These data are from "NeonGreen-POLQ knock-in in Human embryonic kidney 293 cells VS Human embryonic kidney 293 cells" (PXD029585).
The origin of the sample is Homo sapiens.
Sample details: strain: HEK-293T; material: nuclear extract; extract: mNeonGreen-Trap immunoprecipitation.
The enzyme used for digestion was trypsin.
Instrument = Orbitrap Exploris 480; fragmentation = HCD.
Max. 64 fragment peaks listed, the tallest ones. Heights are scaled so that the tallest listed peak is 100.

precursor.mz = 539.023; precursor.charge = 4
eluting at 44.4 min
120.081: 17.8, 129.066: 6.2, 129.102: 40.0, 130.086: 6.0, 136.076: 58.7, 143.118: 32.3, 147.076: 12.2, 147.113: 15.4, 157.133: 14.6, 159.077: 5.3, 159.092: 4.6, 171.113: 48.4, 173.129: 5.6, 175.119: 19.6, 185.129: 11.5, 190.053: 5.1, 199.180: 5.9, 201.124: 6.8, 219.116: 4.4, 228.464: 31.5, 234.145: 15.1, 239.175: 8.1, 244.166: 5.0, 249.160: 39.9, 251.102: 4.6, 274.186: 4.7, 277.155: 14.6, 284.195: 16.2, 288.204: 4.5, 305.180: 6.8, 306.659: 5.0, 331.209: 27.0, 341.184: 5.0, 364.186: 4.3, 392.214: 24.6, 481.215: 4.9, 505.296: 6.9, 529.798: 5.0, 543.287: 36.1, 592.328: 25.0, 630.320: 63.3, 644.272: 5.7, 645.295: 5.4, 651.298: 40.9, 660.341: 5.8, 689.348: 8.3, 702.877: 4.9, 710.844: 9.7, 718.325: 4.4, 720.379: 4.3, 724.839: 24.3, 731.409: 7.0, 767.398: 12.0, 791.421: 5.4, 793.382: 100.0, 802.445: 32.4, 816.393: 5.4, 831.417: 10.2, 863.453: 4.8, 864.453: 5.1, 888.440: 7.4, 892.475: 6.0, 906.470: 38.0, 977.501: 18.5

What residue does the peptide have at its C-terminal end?
The residue is lysine (K).

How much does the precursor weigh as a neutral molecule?
Result 2152.063 Da; calc: (m/z − 1.00728) × 4.

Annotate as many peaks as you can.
{"147.113": "y1 +K", "234.145": "y2 +S", "305.180": "y3 +A", "392.214": "y4 +S", "505.296": "y5 +I", "592.328": "y6 +S", "702.877": "y13++", "767.398": "y14++ +E", "660.341": "y18+++", "689.348": "y19+++ +S", "651.298": "b12++", "724.839": "b13++ +F", "129.102": "y1-H2O", "130.086": "y1-NH3", "147.076": "a2", "120.081": "Imm-F"}

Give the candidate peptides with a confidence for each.
SSDTTKESRPPDFISISASK (near certain)
Probable second peptide in the scan: VAIYSPDGVR (2+, m/z 538.79): b2 171.113, y1 175.119, y2 274.186, b3 284.195, y3 331.209, y5 543.287, y6 630.320, y7 793.382, y8 906.470, y9 977.501